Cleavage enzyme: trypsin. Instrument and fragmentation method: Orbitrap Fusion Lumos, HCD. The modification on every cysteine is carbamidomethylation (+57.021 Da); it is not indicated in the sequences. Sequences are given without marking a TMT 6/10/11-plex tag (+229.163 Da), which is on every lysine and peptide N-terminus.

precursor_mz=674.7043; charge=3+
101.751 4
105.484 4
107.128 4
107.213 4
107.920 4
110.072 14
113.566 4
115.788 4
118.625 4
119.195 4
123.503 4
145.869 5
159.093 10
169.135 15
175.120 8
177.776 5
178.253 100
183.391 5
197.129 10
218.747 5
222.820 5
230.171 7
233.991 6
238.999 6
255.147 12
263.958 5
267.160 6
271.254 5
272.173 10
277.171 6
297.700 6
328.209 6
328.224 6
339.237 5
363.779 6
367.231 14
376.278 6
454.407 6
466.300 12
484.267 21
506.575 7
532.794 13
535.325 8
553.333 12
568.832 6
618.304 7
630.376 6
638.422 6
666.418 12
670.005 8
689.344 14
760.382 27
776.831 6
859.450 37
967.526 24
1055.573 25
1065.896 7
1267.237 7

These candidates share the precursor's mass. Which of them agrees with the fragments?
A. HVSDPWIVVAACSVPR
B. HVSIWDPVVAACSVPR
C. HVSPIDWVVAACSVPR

Final answer: B, HVSIWDPVVAACSVPR. Matched ions (b and y): 11 for A, 15 for B and 11 for C.

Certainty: 99%
Peak assignments: 110.072 immonium H, 159.093 immonium W, 169.135 internal PV-CO, 175.120 y(1), 197.129 internal PV, 230.171 intact tag, 255.147 y(2)-NH3, 272.173 y(2), 277.171 b(3)^2+, 339.237 a(1), 367.231 b(1), 466.300 b(2), 484.267 b(6)^2+, 532.794 b(7)^2+, 535.325 b(3)-H2O, 553.333 b(3), 618.304 y(5), 638.422 a(4), 666.418 b(4), 689.344 y(6), 760.382 y(7), 859.450 y(8), 967.526 b(6), 1055.573 y(10)